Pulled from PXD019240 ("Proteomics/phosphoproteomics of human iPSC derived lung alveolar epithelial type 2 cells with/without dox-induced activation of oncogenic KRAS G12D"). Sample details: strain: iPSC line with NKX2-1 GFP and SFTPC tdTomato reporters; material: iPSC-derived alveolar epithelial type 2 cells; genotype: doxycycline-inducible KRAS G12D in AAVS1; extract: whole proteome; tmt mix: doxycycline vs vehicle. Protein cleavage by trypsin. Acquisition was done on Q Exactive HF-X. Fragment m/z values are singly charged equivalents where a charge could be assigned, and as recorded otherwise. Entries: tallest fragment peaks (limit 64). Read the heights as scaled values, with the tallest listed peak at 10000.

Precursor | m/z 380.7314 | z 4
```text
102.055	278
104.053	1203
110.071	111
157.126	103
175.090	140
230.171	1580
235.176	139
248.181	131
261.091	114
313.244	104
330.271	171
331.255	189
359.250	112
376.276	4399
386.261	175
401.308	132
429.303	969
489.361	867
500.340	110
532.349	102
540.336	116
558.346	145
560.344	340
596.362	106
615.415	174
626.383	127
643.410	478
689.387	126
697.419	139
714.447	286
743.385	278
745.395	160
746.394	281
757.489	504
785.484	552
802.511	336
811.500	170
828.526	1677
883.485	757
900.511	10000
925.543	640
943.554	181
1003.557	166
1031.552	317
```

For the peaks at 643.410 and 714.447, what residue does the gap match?
Observed difference: 71.037. Matching residue: alanine (A). Residue mass: 71.037.

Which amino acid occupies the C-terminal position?
Residue: lysine (K).

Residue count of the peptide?
Residue count: 9.

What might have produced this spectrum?
RK[TMT6plex]EAADMLK[TMT6plex]
Assignment confidence: confident, 99%
Could also be: none

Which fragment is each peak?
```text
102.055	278 [imm(E)]
104.053	1203 [imm(M)]
110.071	111 [none]
157.126	103 [none]
175.090	140 [none]
230.171	1580 [cleaved tag]
235.176	139 [none]
248.181	131 [none]
261.091	114 [none]
313.244	104 [none]
330.271	171 [none]
331.255	189 [none]
359.250	112 [y1-NH3+]
376.276	4399 [y1+]
386.261	175 [none]
401.308	132 [none]
429.303	969 [none]
489.361	867 [y2+]
500.340	110 [none]
532.349	102 [none]
540.336	116 [K[TMT6plex]EA-H2O internal]
558.346	145 [K[TMT6plex]EA internal]
560.344	340 [none]
596.362	106 [none]
615.415	174 [a3+]
626.383	127 [b3-NH3+]
643.410	478 [b3+]
689.387	126 [none]
697.419	139 [b4-NH3+]
714.447	286 [b4+]
743.385	278 [none]
745.395	160 [none]
746.394	281 [none]
757.489	504 [a5+]
785.484	552 [b5+]
802.511	336 [none]
811.500	170 [none]
828.526	1677 [none]
883.485	757 [b6-NH3+]
900.511	10000 [b6+]
925.543	640 [none]
943.554	181 [none]
1003.557	166 [a7+]
1031.552	317 [b7+]
```

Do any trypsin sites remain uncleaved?
2 missed, following R1 and K2.

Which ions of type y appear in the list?
y1 and y2.

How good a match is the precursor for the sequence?
From the calculated m/z, 380.7312, an error of +0.5 ppm follows.